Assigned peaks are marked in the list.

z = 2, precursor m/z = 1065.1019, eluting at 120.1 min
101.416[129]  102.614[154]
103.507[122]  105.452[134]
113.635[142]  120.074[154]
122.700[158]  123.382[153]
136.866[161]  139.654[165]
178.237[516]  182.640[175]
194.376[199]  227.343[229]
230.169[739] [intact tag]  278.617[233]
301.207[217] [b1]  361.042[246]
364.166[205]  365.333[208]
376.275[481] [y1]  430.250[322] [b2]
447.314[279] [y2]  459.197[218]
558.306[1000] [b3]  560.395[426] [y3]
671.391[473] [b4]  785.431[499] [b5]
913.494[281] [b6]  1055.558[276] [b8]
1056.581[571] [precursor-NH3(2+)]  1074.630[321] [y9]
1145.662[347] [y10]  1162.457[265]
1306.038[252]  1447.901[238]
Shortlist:
#1 [+229.1629]-AEQINQAAGEASAVLAK[+229.1629], probability 0.99
PTMs: a TMT 6/10/11-plex tag on the N-terminus and a TMT 6/10/11-plex tag on K17
Chemical formula: C86[13C]8H159N23[15N]2O30
Calculated mass: 2128.1894 Da
Mass error: -0.1 ppm
Explained intensity: 58%
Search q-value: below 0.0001
Residues the ladder does not order: G9-V14

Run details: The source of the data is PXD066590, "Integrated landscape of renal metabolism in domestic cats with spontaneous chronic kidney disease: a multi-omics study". The sample material stems from Felis catus. The sample: material: kidney cortex. The protease used was trypsin. Instrument | Orbitrap Fusion Lumos.